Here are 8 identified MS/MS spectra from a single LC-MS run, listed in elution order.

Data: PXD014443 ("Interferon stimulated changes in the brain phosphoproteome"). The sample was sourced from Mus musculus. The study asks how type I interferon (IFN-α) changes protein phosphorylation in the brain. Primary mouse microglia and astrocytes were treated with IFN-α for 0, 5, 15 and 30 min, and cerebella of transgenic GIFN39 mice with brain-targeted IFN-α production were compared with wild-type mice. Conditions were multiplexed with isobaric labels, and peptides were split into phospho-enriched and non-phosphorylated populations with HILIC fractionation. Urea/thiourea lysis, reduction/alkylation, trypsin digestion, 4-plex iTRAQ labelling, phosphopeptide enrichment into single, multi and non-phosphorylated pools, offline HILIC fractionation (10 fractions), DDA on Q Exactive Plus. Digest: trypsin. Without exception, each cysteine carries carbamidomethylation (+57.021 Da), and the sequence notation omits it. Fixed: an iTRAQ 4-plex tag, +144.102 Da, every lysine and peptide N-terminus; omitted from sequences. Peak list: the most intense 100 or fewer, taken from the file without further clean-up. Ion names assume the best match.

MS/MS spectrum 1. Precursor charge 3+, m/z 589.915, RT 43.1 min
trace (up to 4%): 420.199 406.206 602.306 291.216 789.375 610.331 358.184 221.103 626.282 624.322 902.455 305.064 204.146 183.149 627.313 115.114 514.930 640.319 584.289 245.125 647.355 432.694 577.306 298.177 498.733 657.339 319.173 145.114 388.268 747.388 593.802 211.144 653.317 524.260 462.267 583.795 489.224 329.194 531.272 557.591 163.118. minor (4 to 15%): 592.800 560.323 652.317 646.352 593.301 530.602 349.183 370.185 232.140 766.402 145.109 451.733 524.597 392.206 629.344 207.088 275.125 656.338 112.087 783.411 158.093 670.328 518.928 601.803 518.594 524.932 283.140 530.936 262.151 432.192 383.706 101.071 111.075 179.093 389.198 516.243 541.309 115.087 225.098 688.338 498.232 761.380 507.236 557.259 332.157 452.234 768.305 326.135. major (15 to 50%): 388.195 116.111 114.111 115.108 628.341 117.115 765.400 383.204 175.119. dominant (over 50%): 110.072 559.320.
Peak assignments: 101.071: Q immonium, 110.072: H immonium, 111.075: H immonium isotope, 112.087: R-NH3 immonium, 114.111: tag reporter, 115.108: tag reporter, 115.114: tag reporter, 116.111: tag reporter, 117.115: tag reporter, 145.109: cleaved tag, 158.093: y1-NH3, 175.119: y1, 183.149: PL-CO internal, 204.146: a1, 211.144: PL internal, 232.140: b1, 245.125: y2-NH3, 262.151: y2, 275.125: HH internal, 283.140: PGQ internal, 298.177: PLS internal, 305.064: HS[Phospho] internal, 319.173: b2, 332.157: y3-NH3, 349.183: y3, 383.204: y7-H3PO4 2+, 383.706: y7-H3PO4 2+ isotope, 388.195: b3-H3PO4, 389.198: b3-H3PO4 isotope, 420.199: PGQH internal, 432.192: y7 2+, 432.694: y7 2+ isotope, 451.733: y8-H3PO4 2+, 452.234: y8-H3PO4 2+ isotope, 462.267: y4, 541.309: y5-H2O, 557.259: precursor-H3PO4 3+, 557.591: precursor-H3PO4 3+ isotope, 559.320: y5, 560.323: y5 isotope, 592.800: y11-H3PO4 2+, 593.301: y11-H3PO4 2+ isotope, 593.802: y11-H3PO4 2+ 2nd isotope, 628.341: y6-H3PO4, 629.344: y6-H3PO4 isotope, 670.328: b6-H3PO4, 765.400: y7-H3PO4, 766.402: y7-H3PO4 isotope, 768.305: b6, 902.455: y8-H3PO4
Best hit: SSS[Phospho]PGQHHS[Phospho]PLSSR
Estimated probability: 98%
Modified residues: phosphorylation on S3 and phosphorylation on S9
Order taken from the database: S3-Q6, H8-S9

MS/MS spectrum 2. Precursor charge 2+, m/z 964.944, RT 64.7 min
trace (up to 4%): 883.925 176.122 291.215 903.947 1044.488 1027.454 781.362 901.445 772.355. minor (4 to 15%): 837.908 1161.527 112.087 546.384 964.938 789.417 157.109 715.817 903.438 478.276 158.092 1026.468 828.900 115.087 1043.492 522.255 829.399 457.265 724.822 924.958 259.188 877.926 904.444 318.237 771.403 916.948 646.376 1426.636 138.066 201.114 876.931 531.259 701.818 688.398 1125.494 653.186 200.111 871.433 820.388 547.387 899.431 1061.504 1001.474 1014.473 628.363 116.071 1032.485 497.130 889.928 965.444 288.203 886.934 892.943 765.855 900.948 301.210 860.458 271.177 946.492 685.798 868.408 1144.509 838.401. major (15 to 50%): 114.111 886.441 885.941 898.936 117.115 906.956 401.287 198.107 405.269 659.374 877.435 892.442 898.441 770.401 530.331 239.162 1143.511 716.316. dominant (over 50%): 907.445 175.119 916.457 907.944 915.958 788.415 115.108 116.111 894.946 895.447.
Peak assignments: 112.087: R-NH3 immonium, 114.111: tag reporter, 115.108: tag reporter, 116.111: tag reporter, 117.115: tag reporter, 157.109: y1-H2O, 158.092: y1-NH3, 175.119: y1, 176.122: y1 isotope, 271.177: y2-NH3, 288.203: y2, 301.210: b1, 401.287: y3, 457.265: b3-H3PO4, 522.255: b8-H3PO4 2+, 530.331: y4, 659.374: y5, 715.817: b11-H3PO4 2+, 716.316: b11-H3PO4 2+ isotope, 765.855: y13-H3PO4 2+, 770.401: y6-H2O, 771.403: y6-H2O isotope, 772.355: b12-H3PO4 2+, 788.415: y6, 789.417: y6 isotope, 828.900: b13-H3PO4 2+, 829.399: b13-H3PO4 2+ isotope, 903.438: y7, 904.444: y7 isotope, 915.958: precursor-H3PO4 2+, 916.457: precursor-H3PO4 2+ isotope, 1014.473: y8-H2O, 1032.485: y8, 1043.492: b8-H3PO4, 1044.488: b8-H3PO4 isotope, 1143.511: y9-H2O, 1144.509: y9-H2O isotope, 1161.527: y9
Best hit: RSS[Phospho]GREEDEEELLR
Estimated probability: 85%
Next best: RS[Phospho]SGREEDEEELLR 10%
The fragments leave the site open.
Modified residues: phosphorylation on S3
Order taken from the database: S2-R5

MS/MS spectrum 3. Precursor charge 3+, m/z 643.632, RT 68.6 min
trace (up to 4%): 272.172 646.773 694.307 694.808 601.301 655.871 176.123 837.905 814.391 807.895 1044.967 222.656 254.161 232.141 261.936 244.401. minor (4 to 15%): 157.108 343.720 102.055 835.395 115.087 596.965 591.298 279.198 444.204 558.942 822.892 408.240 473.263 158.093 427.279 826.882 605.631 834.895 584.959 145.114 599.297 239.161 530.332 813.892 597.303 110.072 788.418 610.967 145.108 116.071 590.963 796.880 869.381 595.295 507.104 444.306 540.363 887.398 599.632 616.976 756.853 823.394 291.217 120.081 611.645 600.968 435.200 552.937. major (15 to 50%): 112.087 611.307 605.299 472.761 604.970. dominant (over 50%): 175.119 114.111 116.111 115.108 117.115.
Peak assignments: 102.055: E immonium, 112.087: R-NH3 immonium, 114.111: tag reporter, 115.108: tag reporter, 116.111: tag reporter, 117.115: tag reporter, 145.108: cleaved tag, 157.108: y1-H2O, 158.093: y1-NH3, 175.119: y1, 176.123: y1 isotope, 222.656: y3 2+, 232.141: b1, 279.198: y4 2+, 343.720: y5 2+, 408.240: y6 2+, 427.279: y3-NH3, 444.204: b7-H3PO4 2+, 444.306: y3, 472.761: y7 2+, 473.263: y7 2+ isotope, 540.363: y4-NH3, 694.307: b11-H3PO4 2+, 694.808: b11-H3PO4 2+ isotope, 869.381: b13-NH3 2+, 887.398: b7-H3PO4
Best hit: SS[Phospho]GREEDEEELLRR
Estimated probability: 90%
Next best: S[Phospho]SGREEDEEELLRR 10%
The fragments leave the site open.
Modified residues: phosphorylation on S2
Order taken from the database: S2-D7, L12-R13

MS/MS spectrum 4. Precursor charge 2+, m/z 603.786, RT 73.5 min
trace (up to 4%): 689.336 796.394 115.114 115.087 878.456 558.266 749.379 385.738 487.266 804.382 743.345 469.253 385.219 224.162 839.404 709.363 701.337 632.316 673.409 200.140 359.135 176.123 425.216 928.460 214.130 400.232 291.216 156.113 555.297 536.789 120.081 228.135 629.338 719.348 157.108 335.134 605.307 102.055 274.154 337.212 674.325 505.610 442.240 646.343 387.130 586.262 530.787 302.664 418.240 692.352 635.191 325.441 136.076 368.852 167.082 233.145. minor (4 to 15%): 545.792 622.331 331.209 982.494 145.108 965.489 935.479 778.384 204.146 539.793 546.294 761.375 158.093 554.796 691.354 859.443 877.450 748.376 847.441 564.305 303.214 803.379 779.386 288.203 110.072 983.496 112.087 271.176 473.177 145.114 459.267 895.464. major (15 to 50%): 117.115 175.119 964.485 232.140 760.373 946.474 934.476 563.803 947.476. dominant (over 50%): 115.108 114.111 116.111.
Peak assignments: 112.087: R-NH3 immonium, 114.111: tag reporter, 115.108: tag reporter, 115.114: tag reporter, 116.111: tag reporter, 117.115: tag reporter, 136.076: Y immonium, 145.108: cleaved tag, 157.108: y1-H2O, 158.093: y1-NH3, 175.119: y1, 176.123: y1 isotope, 200.140: NI-CO internal, 204.146: a1, 228.135: NI internal, 232.140: b1, 233.145: b1 isotope, 271.176: y2-NH3, 288.203: y2, 303.214: a2, 331.209: b2, 335.134: YGN internal, 385.219: y3-NH3, 400.232: b3-H2O, 418.240: b3, 442.240: y4-NH3, 459.267: y4, 487.266: b4-H3PO4, 554.796: precursor-H3PO4 2+, 555.297: precursor-H3PO4 2+ isotope, 622.331: y5, 691.354: y6-H3PO4, 692.352: y6-H3PO4 isotope, 778.384: y7-H3PO4, 779.386: y7-H3PO4 isotope, 877.450: y8-H3PO4, 878.456: y8-H3PO4 isotope, 934.476: b8-H3PO4, 935.479: b8-H3PO4 isotope
Best hit: SVSS[Phospho]YGNIR
Estimated probability: 90%
Next best: SVS[Phospho]SYGNIR 5%
The fragments leave the site open.
Modified residues: phosphorylation on S4
Order taken from the database: G6-N7

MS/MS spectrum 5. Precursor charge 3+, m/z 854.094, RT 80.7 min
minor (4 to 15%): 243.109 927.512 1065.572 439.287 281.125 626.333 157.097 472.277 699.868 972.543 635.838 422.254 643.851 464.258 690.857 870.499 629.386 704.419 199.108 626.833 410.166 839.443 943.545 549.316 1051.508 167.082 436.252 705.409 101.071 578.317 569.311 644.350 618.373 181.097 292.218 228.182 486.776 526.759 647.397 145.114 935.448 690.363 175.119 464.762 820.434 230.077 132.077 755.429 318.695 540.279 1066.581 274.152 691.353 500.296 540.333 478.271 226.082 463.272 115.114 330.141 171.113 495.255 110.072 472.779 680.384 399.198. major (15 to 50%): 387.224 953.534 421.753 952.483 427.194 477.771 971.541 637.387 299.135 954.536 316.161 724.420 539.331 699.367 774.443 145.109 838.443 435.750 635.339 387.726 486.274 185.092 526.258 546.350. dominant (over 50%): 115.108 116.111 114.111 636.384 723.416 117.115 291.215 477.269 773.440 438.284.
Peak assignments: 101.071: Q immonium, 114.111: tag reporter, 115.108: tag reporter, 115.114: tag reporter, 116.111: tag reporter, 117.115: tag reporter, 145.109: cleaved tag, 157.097: PS-CO internal, 167.082: PS-H2O internal, 171.113: PT-CO internal, 181.097: PT-H2O internal, 185.092: PS internal, 199.108: PT internal, 230.077: ND internal, 243.109: NQ internal, 274.152: b1, 281.125: PSN-H2O internal, 291.215: y1, 292.218: y1 isotope, 299.135: PSN internal, 318.695: y4 2+, 330.141: SNQ internal, 387.224: b5-H3PO4 2+, 387.726: b5-H3PO4 2+ isotope, 427.194: PSNQ internal, 435.750: b6-H3PO4 2+, 436.252: b6-H3PO4 2+ isotope, 438.284: y2, 439.287: y2 isotope, 486.274: b7-H3PO4 2+, 486.776: b7-H3PO4 2+ isotope, 526.258: b7-H2O 2+, 526.759: b7-H2O 2+ isotope, 539.331: y3, 540.279: PSNQL internal, 540.333: y3 isotope, 546.350: b2, 578.317: b9-H3PO4 2+, 618.373: y4-H2O, 629.386: b3-H2O, 635.339: b10-H3PO4 2+, 635.838: b10-H3PO4 2+ isotope, 636.384: y4, 637.387: y4 isotope, 647.397: b3, 699.367: b11-H3PO4 2+, 699.868: b11-H3PO4 2+ isotope, 704.419: b4, 705.409: y5-H2O, 723.416: y5, 724.420: y5 isotope, 773.440: b5-H3PO4, 774.443: b5-H3PO4 isotope, 820.434: y6-H2O, 838.443: y6, 839.443: y6 isotope, 870.499: b6-H3PO4, 952.483: y7, 971.541: b7-H3PO4, 972.543: b7-H3PO4 isotope, 1051.508: b7-H2O, 1065.572: y8, 1066.581: y8 isotope
Best hit: EKTGS[Phospho]PTPSNQLNDSPTFK
Estimated probability: 99%
Modified residues: phosphorylation on S5
Order taken from the database: S5-Q11

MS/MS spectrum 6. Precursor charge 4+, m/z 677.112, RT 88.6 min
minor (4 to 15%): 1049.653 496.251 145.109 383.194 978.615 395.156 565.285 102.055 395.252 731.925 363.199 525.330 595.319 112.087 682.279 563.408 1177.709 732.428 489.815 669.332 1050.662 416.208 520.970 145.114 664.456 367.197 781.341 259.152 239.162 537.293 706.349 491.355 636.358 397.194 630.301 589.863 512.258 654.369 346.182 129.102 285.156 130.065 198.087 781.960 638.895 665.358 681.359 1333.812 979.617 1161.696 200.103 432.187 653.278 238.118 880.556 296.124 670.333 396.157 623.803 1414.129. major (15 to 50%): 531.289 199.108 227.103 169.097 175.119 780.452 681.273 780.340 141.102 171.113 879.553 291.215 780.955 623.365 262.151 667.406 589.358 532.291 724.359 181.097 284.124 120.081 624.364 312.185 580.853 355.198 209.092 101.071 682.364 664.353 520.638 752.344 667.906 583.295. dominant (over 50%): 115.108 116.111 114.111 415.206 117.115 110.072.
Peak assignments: 101.071: Q immonium, 102.055: E immonium, 114.111: tag reporter, 115.108: tag reporter, 116.111: tag reporter, 117.115: tag reporter, 145.109: cleaved tag, 259.152: b1, 284.124: PEG internal, 285.156: GVQ internal, 291.215: y1, 346.182: b2, 367.197: PAPT internal, 383.194: PEGV internal, 415.206: b3-H3PO4, 416.208: b3-H3PO4 isotope, 489.815: y6 2+, 512.258: b4-H3PO4, 520.638: y12 3+, 520.970: y12 3+ isotope, 525.330: y7 2+, 563.408: y2, 580.853: y8-NH3 2+, 583.295: b5-H3PO4, 589.358: y8 2+, 589.863: y8 2+ isotope, 638.895: y9 2+, 653.278: a5, 664.456: y3, 667.406: y10 2+, 667.906: y10 2+ isotope, 681.273: b5, 682.279: b5 isotope, 682.364: b6-H3PO4, 731.925: y11 2+, 732.428: y11 2+ isotope, 752.344: a6, 780.340: b6, 780.452: y12 2+, 780.955: y12 2+ isotope, 781.341: b6 isotope, 879.553: y5, 880.556: y5 isotope, 978.615: y6, 979.617: y6 isotope, 1049.653: y7, 1050.662: y7 isotope, 1177.709: y8, 1333.812: y10
Best hit: NSS[Phospho]PAVPAPTPEGVQAVNTTKK
Estimated probability: 95%
Modified residues: phosphorylation on S3
Order taken from the database: S3-A5, P7-T10, N18-T19

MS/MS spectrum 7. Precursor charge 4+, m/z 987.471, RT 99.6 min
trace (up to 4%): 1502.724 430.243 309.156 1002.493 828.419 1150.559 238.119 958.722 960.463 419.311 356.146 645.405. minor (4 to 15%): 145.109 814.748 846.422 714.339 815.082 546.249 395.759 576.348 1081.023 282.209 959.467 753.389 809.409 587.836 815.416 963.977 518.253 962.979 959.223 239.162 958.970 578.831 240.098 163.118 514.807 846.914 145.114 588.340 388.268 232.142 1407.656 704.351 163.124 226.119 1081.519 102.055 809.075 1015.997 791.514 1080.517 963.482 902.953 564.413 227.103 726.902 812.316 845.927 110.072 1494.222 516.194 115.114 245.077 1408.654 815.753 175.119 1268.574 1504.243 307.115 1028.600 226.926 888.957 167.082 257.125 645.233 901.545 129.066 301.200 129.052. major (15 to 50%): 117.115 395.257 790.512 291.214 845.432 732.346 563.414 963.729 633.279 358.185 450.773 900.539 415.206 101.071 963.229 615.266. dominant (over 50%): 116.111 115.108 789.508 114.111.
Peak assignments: 101.071: Q immonium, 102.055: E immonium, 114.111: tag reporter, 115.108: tag reporter, 115.114: tag reporter, 116.111: tag reporter, 117.115: tag reporter, 145.109: cleaved tag, 226.119: QP internal, 227.103: PE internal, 232.142: b1, 245.077: ED internal, 257.125: QQ internal, 282.209: y2 2+, 291.214: y1, 356.146: PEE internal, 358.185: b3-H3PO4, 395.257: y4 2+, 395.759: y4 2+ isotope, 415.206: b4-H3PO4, 450.773: y5-NH3 2+, 514.807: y6-NH3 2+, 516.194: PSSED internal, 546.249: b5-H3PO4, 563.414: y2, 564.413: y2 isotope, 578.831: y7-H2O 2+, 587.836: y7 2+, 588.340: y7 2+ isotope, 633.279: b6-H3PO4, 645.233: PSSEDE internal, 732.346: b7-H3PO4, 753.389: y10 2+, 789.508: y4, 790.512: y4 isotope, 791.514: y4 2nd isotope, 812.316: b7-H2O, 814.748: y18 3+, 815.082: y18 3+ isotope, 815.416: y18 3+ 2nd isotope, 815.753: y18 3+ 3rd isotope, 845.432: y12 2+, 845.927: y12 2+ isotope, 846.422: y12 2+ 2nd isotope, 900.539: y5-NH3, 901.545: y5-NH3 isotope, 902.953: b17-H3PO4 2+, 962.979: precursor-H3PO4 4+, 963.229: precursor-H3PO4 4+ isotope, 963.482: precursor-H3PO4 4+ 2nd isotope, 963.729: precursor-H3PO4 4+ 3rd isotope, 1015.997: b19-H3PO4 2+, 1028.600: y6-NH3, 1080.517: b20-H3PO4 2+, 1081.023: b20-H3PO4 2+ isotope, 1081.519: b20-H3PO4 2+ 2nd isotope, 1407.656: b14-H3PO4, 1408.654: b14-H3PO4 isotope, 1494.222: y24-NH3 2+, 1502.724: y24 2+
Best hit: SGS[Phospho]GMSVISSSSVDQRLPEEPSSEDEQQPEKK
Estimated probability: 98%
Modified residues: phosphorylation on S3
Order taken from the database: G2-I8, S9-D14, Q15-E20, P21-S22, S23-D25, E26-Q28, P29-E30

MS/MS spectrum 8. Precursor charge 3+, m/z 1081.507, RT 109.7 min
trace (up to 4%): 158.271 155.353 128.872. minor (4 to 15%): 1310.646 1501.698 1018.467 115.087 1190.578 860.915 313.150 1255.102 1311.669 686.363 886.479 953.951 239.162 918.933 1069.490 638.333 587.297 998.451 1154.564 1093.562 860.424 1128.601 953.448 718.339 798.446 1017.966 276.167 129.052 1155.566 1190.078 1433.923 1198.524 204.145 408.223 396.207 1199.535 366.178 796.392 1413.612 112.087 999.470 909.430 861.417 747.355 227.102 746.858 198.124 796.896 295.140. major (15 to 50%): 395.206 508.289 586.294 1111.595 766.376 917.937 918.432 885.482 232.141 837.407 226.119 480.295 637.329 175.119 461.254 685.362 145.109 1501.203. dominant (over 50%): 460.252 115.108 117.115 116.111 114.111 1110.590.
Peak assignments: 112.087: R-NH3 immonium, 114.111: tag reporter, 115.108: tag reporter, 116.111: tag reporter, 117.115: tag reporter, 145.109: cleaved tag, 175.119: y1, 198.124: PQ-CO internal, 204.145: a1, 226.119: PQ internal, 227.102: PE internal, 232.141: b1, 276.167: y2, 295.140: PQS-H2O internal, 313.150: PQS internal, 395.206: b2, 396.207: b2 isotope, 460.252: y4, 461.254: y4 isotope, 480.295: a3, 508.289: b3, 586.294: y6-H3PO4, 587.297: y6-H3PO4 isotope, 637.329: b4, 638.333: b4 isotope, 685.362: y7-H3PO4, 686.363: y7-H3PO4 isotope, 718.339: b11 2+, 746.858: b12 2+, 747.355: b12 2+ isotope, 766.376: b5, 796.392: b13 2+, 796.896: b13 2+ isotope, 798.446: y8-H3PO4, 837.407: b6, 860.424: b14 2+, 885.482: y9-H3PO4, 886.479: y9-H3PO4 isotope, 909.430: b15-NH3 2+, 917.937: b15 2+, 918.432: b15 2+ isotope, 918.933: b15 2+ 2nd isotope, 953.448: b16 2+, 953.951: b16 2+ isotope, 1017.966: b17 2+, 1110.590: y11-H3PO4, 1111.595: y11-H3PO4 isotope, 1154.564: y22-H3PO4 2+, 1190.078: y23-H3PO4 2+, 1190.578: y23-H3PO4 2+ isotope
Best hit: SYLEEAPERSEGVQDAEPQSLVGS[Phospho]PSTR
Estimated probability: 99%
Modified residues: phosphorylation on S24
Order taken from the database: P7-E11, P18-S24, P25-S26